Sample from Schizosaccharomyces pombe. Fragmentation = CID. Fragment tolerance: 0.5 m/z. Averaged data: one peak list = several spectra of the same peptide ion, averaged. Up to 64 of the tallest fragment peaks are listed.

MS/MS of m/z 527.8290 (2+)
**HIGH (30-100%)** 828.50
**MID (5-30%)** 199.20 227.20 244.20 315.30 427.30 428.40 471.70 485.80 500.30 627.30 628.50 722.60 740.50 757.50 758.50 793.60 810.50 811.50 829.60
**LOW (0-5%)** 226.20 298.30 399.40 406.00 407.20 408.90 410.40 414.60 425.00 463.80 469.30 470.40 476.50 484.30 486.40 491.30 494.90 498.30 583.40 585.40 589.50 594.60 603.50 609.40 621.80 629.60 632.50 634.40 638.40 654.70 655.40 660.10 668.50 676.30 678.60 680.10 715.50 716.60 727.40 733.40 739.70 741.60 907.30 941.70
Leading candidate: LLAETVLAPK, 0.99
Modifications: none; Bond coverage: 7 of 9; Order taken from the database: T5-V6, P9-K10
Fragment annotation: 199.20 is a2 | 226.20 is y2-H2O | 227.20 is b2 | 244.20 is y2 | 298.30 is b3 | 315.30 is y3 | 399.40 is a4 | 427.30 is b4 | 428.40 is y4 | 471.70 is y9 2+ | 500.30 is a5 | 609.40 is b6-H2O | 628.50 is y6 | 629.60 is y6 isotope | 722.60 is b7-H2O | 740.50 is b7 | 741.60 is b7 isotope | 757.50 is y7 | 758.50 is y7 isotope | 793.60 is b8-H2O | 810.50 is y8-H2O | 811.50 is b8 | 828.50 is y8 | 829.60 is y8 isotope | 941.70 is y9